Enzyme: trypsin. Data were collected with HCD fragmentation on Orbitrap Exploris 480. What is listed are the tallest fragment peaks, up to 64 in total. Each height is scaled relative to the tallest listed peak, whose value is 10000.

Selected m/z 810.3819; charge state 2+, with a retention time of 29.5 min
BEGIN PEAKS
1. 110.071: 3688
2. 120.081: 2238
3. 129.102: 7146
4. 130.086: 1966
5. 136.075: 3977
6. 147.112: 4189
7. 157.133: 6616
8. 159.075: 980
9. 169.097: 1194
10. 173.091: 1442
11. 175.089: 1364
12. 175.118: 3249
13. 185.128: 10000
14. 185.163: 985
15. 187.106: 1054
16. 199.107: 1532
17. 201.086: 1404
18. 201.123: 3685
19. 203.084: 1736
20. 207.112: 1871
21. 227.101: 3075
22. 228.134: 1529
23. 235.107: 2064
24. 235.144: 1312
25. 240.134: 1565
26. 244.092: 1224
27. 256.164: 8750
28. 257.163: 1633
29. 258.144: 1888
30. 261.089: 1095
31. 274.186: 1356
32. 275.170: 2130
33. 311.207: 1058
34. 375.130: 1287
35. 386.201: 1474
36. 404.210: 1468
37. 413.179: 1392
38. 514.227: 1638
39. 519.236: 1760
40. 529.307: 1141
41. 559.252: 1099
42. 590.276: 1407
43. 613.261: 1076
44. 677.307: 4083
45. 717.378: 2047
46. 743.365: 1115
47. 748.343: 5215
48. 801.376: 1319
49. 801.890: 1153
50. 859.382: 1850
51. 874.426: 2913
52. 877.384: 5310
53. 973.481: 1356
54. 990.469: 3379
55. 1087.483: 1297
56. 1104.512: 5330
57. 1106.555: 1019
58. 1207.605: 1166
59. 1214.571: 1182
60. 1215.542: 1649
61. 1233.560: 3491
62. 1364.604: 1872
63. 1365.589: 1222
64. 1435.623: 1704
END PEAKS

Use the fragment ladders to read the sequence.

The precursor at m/z 810.3819 with charge 2+ has a neutral mass of 1618.749 Da.

Beginning at water plus a proton (19.018), read the y ions from the C-terminus:
y1 147.112: +128.094 = K
y2 275.170: +128.058 = Q
y3 404.210: +129.040 = E
y4 519.236: +115.026 = D
y5 590.276: +71.040 = A
y6 677.307: +87.031 = S
y7 748.343: +71.036 = A
y8 877.384: +129.041 = E
y9 990.469: +113.085 = L/I
y10 1104.512: +114.043 = N
y11 1233.560: +129.048 = E
y12 1364.604: +131.044 = M
y13 1435.623: +71.019 = A
Delta mass, final y ion to intact peptide (MH+): 184.13 = a gap, perhaps A + L/I

b series, reading in from the N-terminus, initial value a proton (1.007):
b2 185.128: +184.121 = a gap, perhaps A + L/I
b3 256.164: +71.036 = A
b? 743.365: +487.201 = a gap, left open

Result: {184.121}AMENLEASADEQK, incomplete where a mass is shown. Read L as L or I.

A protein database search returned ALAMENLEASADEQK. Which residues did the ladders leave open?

- AL: calculated 184.121, observed 184.121
Calculated mass 1618.751 Da; observed 1618.749 Da.

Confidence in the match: confident, 99%
Marked peaks: 147.11 is y1, 275.17 is y2, 404.21 is y3, 519.24 is y4, 590.28 is y5, 677.31 is y6, 748.34 is y7, 877.38 is y8, 990.47 is y9, 1104.51 is y10, 1233.56 is y11, 1364.60 is y12, 1435.62 is y13, 185.13 is b2, 256.16 is b3, 743.37 is b7, 129.10 is y1-H2O, 130.09 is y1-NH3, 258.14 is y2-NH3, 386.20 is y3-H2O, 859.38 is y8-H2O, 1087.48 is y10-NH3, 1215.54 is y11-H2O, 613.26 is b6-NH3, 157.13 is a2, 801.38 is parent-H2O++, 159.08 is int AS, 173.09 is int EA-CO, 175.09 is int AM-CO, 201.09 is int EA, 203.08 is int AM, 228.13 is int NL, 244.09 is int EN, 261.09 is int ME, 375.13 is int MEN